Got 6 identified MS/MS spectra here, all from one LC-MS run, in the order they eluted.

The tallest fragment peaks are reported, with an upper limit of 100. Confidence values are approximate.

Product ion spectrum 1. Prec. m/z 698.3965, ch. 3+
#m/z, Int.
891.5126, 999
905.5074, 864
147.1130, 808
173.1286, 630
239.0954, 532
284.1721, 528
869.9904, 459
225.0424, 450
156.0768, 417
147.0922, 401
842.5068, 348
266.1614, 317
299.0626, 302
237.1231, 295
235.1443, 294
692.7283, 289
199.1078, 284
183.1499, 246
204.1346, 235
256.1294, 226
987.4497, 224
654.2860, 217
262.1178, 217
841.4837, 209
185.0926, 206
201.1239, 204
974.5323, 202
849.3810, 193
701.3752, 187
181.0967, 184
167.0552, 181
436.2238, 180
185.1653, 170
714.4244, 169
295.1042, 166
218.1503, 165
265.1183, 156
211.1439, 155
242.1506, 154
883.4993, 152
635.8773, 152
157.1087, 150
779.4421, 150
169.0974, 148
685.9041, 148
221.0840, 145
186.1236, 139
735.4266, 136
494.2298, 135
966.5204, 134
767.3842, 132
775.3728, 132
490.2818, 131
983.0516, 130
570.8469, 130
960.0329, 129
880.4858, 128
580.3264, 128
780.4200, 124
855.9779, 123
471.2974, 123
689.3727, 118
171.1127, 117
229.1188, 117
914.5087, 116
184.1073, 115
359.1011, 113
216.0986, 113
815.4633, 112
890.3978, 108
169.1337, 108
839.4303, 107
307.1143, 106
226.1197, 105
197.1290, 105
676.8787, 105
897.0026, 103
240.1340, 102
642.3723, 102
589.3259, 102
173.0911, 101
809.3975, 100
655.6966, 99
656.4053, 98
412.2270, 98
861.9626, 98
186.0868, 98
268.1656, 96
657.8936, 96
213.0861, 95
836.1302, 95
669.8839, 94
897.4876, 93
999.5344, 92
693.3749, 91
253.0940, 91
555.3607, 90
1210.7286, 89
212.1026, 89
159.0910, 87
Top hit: RVFSPNLQTVRAVVNGAHK (probable)
Mods: none
Formula: C92H153N31O25
Precursor error: +1.1 ppm
Cleavages seen: 6 of 18
Assignments: y1 +K = 147.1130 | y2 +H = 284.1721 | y4 +GA = 412.2270 | b4 = 490.2818 | b6 +PN = 701.3752 | b15^2 = 841.4837 | b16^2 +G = 869.9904 | b17^2 +A = 905.5074 | y2-H2O = 266.1614 | y18-H2O^2 = 960.0329 | b12-NH3^2 = 676.8787 | b17-NH3^2 = 897.0026 | prec-NH3^3 = 692.7283

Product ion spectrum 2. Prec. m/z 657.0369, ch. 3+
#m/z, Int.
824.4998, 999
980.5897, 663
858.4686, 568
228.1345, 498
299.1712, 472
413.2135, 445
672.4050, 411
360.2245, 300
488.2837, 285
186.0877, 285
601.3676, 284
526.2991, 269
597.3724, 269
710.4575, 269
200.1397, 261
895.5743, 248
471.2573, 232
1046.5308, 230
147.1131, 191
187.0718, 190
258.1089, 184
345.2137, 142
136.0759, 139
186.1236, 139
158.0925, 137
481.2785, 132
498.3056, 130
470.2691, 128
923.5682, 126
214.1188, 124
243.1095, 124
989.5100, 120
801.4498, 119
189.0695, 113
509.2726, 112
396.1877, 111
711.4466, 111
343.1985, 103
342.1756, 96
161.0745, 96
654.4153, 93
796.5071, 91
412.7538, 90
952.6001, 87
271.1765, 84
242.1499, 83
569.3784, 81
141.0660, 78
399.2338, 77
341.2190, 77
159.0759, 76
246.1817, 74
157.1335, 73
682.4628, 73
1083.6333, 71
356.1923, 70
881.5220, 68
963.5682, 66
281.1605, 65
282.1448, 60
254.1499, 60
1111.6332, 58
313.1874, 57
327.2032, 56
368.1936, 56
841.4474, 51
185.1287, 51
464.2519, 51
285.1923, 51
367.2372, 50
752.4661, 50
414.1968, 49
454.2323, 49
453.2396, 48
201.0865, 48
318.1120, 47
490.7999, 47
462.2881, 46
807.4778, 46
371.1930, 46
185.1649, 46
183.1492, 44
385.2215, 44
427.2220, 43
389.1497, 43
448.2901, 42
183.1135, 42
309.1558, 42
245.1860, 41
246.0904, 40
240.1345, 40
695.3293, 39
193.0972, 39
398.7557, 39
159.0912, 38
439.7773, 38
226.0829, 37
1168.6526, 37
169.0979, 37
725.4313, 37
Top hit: LERVVLNVGMGEAIQNVK (secure)
Mods: none
Formula: C85H149N25O26S
Precursor error: +3.2 ppm
Cleavages seen: 15 of 17
Assignments: y1 +K = 147.1131 | y2 +V = 246.1817 | y3 +N = 360.2245 | y4 +Q = 488.2837 | y5 +I = 601.3676 | y6 +A = 672.4050 | y7 +E = 801.4498 | y8 +G = 858.4686 | y9 +M = 989.5100 | y10 +G = 1046.5308 | b3 +LER = 399.2338 | b4 +V = 498.3056 | b5 +V = 597.3724 | b6 +L = 710.4575 | b7 +N = 824.4998 | b7^2 = 412.7538 | b8 +V = 923.5682 | b8^2 = 462.2881 | b9 +G = 980.5897 | b9^2 = 490.7999 | b10 +M = 1111.6332 | b11 +G = 1168.6526 | y3-NH3 = 343.1985 | y4-H2O = 470.2691 | y4-NH3 = 471.2573 | y8-NH3 = 841.4474 | b4-NH3 = 481.2785 | b7-NH3 = 807.4778 | b9-NH3 = 963.5682 | a5 = 569.3784 | a6 = 682.4628 | a7 = 796.5071 | a8 = 895.5743 | a9 = 952.6001 | a10 = 1083.6333 | internal-AI-CO = 157.1335 | internal-GE-CO = 159.0759 | internal-GM-CO = 161.0745 | internal-AI = 185.1287 | internal-NV-CO = 186.1236 | internal-GE = 187.0718 | internal-GM = 189.0695 | internal-LN-CO = 200.1397 | internal-EA = 201.0865 | internal-NV = 214.1188 | internal-LN = 228.1345 | internal-IQ = 242.1499 | internal-QN = 243.1095 | internal-GMG = 246.0904 | internal-GEA = 258.1089 | internal-AIQ = 313.1874 | internal-MGE = 318.1120 | internal-VLN = 327.2032 | internal-QNV = 342.1756 | internal-IQN = 356.1923 | internal-GEAI = 371.1930 | internal-ERV = 385.2215 | internal-MGEA = 389.1497

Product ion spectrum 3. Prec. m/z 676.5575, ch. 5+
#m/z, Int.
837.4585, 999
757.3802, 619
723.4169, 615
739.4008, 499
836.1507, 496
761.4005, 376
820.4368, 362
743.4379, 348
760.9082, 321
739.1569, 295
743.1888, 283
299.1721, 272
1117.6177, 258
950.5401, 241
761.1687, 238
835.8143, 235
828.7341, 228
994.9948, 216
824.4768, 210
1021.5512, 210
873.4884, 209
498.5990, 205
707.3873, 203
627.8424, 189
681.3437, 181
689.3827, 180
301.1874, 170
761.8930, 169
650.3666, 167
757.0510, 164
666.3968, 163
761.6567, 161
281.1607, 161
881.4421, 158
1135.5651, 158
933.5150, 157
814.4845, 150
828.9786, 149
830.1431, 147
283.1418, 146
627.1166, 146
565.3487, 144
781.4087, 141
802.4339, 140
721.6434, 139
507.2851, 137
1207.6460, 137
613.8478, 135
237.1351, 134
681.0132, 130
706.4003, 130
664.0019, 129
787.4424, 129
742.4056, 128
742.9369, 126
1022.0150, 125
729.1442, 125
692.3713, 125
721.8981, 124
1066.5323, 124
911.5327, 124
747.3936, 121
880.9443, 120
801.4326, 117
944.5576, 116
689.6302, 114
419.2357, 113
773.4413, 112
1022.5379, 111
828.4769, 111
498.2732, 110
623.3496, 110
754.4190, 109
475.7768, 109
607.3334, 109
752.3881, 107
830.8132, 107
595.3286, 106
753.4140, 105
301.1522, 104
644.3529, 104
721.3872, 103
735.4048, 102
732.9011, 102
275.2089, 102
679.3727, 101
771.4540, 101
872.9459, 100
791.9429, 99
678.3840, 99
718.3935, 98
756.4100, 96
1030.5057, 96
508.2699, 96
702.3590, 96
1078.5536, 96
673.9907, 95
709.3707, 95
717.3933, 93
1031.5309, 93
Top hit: QAVPLHREQVGWHYVNSGIDAALNGTYRVK (probable)
Mods: none
Formula: C151H232N46O43
Precursor error: +3.8 ppm
Cleavages seen: 9 of 29
Assignments: y4 = 565.3487 | y5 +T = 666.3968 | y6 +G = 723.4169 | y7 +N = 837.4585 | y7^2 = 419.2357 | y8 +L = 950.5401 | y8^2 = 475.7768 | y11 +DAA = 1207.6460 | y13^2 +GI = 689.3827 | y14^2 +S = 732.9011 | b3 +QAV = 299.1721 | y6-NH3 = 706.4003 | y7-NH3 = 820.4368 | y8-NH3 = 933.5150 | y11-H2O^2 = 595.3286 | y15-NH3^2 = 781.4087 | b3-H2O = 281.1607 | b12-H2O^2 = 692.3713 | b13-H2O^2 = 760.9082 | b13-NH3^2 = 761.4005 | b20-NH3^2 = 1135.5651 | internal-VNS-H2O = 283.1418 | internal-VNS = 301.1522

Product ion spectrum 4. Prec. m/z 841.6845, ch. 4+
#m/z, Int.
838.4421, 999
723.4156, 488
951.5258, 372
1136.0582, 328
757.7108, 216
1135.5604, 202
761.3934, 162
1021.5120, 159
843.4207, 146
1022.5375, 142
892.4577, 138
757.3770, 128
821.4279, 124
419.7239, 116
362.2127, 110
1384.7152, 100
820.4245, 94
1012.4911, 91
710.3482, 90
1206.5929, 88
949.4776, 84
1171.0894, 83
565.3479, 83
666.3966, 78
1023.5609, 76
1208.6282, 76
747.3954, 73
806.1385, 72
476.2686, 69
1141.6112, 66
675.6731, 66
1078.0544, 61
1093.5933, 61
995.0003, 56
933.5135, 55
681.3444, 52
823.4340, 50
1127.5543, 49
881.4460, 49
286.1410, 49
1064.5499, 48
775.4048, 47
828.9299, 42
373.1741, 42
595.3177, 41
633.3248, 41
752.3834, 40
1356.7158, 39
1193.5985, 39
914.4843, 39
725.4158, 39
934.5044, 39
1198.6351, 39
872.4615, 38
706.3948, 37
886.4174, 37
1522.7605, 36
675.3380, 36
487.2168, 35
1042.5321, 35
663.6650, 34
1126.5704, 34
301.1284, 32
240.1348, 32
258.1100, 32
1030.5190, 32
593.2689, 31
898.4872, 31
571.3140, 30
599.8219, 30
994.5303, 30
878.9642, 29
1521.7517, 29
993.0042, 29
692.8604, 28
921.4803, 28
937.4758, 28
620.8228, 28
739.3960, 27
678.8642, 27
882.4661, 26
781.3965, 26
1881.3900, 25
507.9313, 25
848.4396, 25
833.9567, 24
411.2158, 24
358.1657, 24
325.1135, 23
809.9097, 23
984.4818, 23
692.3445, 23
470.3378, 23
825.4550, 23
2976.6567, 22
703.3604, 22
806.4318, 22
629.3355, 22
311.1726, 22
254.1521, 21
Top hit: (pyro)-QAVPLHREQVGWHYTNSGIDAALNGTYRVK (probable)
Mods: cyclisation to pyroglutamate on the N-terminus
Formula: C150H227N45O44
Precursor error: +5.4 ppm
Cleavages seen: 10 of 29
Assignments: y4 = 565.3479 | y5 +T = 666.3966 | y6 +G = 723.4156 | y6^2 = 362.2127 | b6 = 629.3355 | b8 +RE = 914.4843 | b9 +Q = 1042.5321 | b10 +V = 1141.6112 | b10^2 = 571.3140 | b11 +G = 1198.6351 | b11^2 = 599.8219 | b12 +W = 1384.7152 | b12^2 = 692.8604 | b13 +H = 1521.7517 | b13^2 = 761.3934 | b13^3 = 507.9313 | y6-NH3 = 706.3948 | y7-NH3 = 820.4245 | y8-NH3 = 933.5135 | y11-H2O^2 = 595.3177 | y15-NH3^2 = 781.3965 | b13-H2O^2 = 752.3834 | b20-H2O^2 = 1127.5543 | a3 = 254.1521 | a12 = 1356.7158 | internal-DAA = 258.1100 | internal-GID = 286.1410 | internal-SGID = 373.1741 | b13 iso1 = 1522.7605

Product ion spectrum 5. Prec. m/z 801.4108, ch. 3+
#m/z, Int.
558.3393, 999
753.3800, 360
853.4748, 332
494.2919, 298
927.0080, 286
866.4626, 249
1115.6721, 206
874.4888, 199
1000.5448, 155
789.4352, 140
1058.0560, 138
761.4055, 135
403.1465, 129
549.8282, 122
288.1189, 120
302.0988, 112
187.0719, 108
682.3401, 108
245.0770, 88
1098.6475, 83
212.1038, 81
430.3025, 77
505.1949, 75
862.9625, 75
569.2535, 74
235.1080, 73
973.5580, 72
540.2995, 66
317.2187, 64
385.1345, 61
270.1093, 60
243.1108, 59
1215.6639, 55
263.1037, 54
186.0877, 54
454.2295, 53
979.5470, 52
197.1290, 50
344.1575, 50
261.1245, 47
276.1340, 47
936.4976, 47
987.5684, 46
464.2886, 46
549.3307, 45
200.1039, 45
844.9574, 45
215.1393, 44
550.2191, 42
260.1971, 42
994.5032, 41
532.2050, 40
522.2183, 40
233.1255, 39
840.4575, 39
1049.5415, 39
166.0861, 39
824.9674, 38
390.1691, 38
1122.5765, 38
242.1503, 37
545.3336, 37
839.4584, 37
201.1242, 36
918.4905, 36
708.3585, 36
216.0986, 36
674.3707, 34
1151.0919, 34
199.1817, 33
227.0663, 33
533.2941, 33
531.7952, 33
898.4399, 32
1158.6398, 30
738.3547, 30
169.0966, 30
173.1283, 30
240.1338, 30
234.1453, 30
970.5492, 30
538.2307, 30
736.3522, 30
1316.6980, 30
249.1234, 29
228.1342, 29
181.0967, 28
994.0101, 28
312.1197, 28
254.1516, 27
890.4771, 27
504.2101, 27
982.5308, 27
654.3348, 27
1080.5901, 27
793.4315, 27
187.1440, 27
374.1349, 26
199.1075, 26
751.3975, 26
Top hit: TGEDFFGALYADPRRLEGFLK (secure)
Mods: none
Formula: C111H164N28O32
Precursor error: +1.6 ppm
Cleavages seen: 10 of 20
Assignments: y2 +LK = 260.1971 | y4 +GF = 464.2886 | y9 = 1115.6721 | y9^2 = 558.3393 | y14^2 = 824.9674 | y15^2 +G = 853.4748 | y16^2 +F = 927.0080 | y17^2 +F = 1000.5448 | y18^2 +D = 1058.0560 | y19^2 +E = 1122.5765 | y20^2 +G = 1151.0919 | b3 +TGE = 288.1189 | b4 +D = 403.1465 | b5 +F = 550.2191 | y9-NH3 = 1098.6475 | y9-H2O^2 = 549.3307 | y9-NH3^2 = 549.8282 | y15-NH3^2 = 844.9574 | y16-NH3^2 = 918.4905 | y18-NH3^2 = 1049.5415 | b3-H2O = 270.1093 | b4-H2O = 385.1345 | b5-H2O = 532.2050 | a5 = 522.2183 | internal-GE = 187.0719 | internal-ED-H2O = 227.0663 | internal-YA = 235.1080 | internal-GAL = 242.1503 | internal-ED = 245.0770 | internal-DF = 263.1037 | internal-FGA = 276.1340 | internal-GED = 302.0988

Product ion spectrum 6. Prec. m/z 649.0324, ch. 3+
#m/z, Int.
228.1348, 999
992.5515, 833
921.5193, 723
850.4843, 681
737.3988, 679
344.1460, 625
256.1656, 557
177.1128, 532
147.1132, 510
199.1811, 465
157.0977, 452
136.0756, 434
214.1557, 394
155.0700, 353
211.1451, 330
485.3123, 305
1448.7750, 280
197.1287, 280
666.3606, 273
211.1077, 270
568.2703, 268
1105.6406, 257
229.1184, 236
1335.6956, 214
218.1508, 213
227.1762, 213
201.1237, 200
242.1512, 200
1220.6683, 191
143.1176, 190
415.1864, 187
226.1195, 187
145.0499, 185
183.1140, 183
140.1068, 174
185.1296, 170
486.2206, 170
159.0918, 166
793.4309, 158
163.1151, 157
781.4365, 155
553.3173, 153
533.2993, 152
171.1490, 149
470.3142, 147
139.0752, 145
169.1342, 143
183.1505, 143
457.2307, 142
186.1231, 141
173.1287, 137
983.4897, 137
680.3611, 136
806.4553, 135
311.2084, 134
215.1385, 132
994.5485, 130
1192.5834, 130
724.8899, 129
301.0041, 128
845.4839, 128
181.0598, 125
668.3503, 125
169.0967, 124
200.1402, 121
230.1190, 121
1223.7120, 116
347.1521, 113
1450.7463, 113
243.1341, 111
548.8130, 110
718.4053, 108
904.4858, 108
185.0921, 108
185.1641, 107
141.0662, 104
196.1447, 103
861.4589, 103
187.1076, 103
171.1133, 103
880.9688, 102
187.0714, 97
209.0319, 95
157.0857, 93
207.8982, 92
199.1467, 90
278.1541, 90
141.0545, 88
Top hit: GVVQILDDLAALAYREAK (secure)
Mods: none
Formula: C87H145N23O27
Precursor error: +3.8 ppm
Cleavages seen: 14 of 17
Assignments: y1 +K = 147.1132 | y2 +A = 218.1508 | y5 +YRE = 666.3606 | y6 +A = 737.3988 | y7 +L = 850.4843 | y8 +A = 921.5193 | y9 +A = 992.5515 | y10 +L = 1105.6406 | y11 +D = 1220.6683 | y12 +D = 1335.6956 | y12^2 = 668.3503 | y13 +L = 1448.7750 | y13^2 = 724.8899 | y14^2 +I = 781.4365 | b2 +GV = 157.0977 | b3 +V = 256.1656 | y2-H2O = 200.1402 | y2-NH3 = 201.1237 | y8-NH3 = 904.4858 | internal-LDD = 344.1460 | internal-DDLA = 415.1864 | internal-ILDD = 457.2307 | immonium Y = 136.0756

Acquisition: Source organism: Nitrospira moscoviensis. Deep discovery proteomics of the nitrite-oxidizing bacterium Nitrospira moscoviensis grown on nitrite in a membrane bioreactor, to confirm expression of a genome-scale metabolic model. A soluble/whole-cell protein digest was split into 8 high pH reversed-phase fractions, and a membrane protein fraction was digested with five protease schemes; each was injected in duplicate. Sample details: strain: M-1; genome: NZ_CP011801.1; material: cells; medium: NOB mineral salts medium with nitrite; setting: membrane bioreactor, steady state; extract: membrane protein fraction (DDM solubilised). Digestion enzyme: trypsin. Instrument for these spectra: Q Exactive.